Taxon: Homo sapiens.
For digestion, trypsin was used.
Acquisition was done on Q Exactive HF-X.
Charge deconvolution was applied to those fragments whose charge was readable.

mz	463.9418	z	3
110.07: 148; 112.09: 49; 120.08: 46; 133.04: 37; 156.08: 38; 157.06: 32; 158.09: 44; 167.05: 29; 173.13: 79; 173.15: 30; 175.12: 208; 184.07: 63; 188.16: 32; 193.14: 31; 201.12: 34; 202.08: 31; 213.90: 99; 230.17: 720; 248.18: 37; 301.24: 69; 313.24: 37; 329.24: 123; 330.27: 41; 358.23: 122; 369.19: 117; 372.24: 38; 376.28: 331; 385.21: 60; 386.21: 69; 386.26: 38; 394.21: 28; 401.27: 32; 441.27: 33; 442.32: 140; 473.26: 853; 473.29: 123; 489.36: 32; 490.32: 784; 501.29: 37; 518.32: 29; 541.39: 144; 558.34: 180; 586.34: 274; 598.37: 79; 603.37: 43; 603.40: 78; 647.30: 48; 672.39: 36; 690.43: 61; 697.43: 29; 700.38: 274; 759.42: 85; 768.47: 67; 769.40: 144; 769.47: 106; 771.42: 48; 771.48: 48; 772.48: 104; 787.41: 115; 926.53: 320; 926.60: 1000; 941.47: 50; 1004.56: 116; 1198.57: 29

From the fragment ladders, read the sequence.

Precursor at m/z 463.9418 and 3+, hence neutral mass 1388.804 Da.

y series, C-terminal residue first, counted from water plus a proton (19.018):
y1 376.28: +357.26 = K(+229.16)
y2 490.32: +114.04 = N
y3 603.40: +113.08 = L/I
y4 690.43: +87.03 = S
Whole peptide (MH+) minus the last y ion: 699.38 = a gap that this step does not resolve

b series (read from the N-terminus; start 1.007, a proton):
b1 358.23: +357.22 = Q with the terminal +229.16
b2 473.26: +115.03 = D
b3 586.34: +113.08 = L/I
b4 700.38: +114.04 = N
b5 787.41: +87.03 = S
Final b -> MH+ less water: 584.39 = a gap that this step does not resolve

Record: peptide (tmt)-QDINSLNK(tmt), matched; mass 1388.803 Da, calculated. The steps do not tell L from I, so the letters chosen there are not shown by the ladders.

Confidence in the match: confident
Fragment assignments:
y1 376.28
y2 490.32
y3 603.40
y4 690.43
b1 358.23
b2 473.26
b3 586.34
b4 700.38
b5 787.41
y2-NH3 473.29
b5-H2O 769.40
a3 558.34
a4 672.39
a5 759.42
intact tag 230.17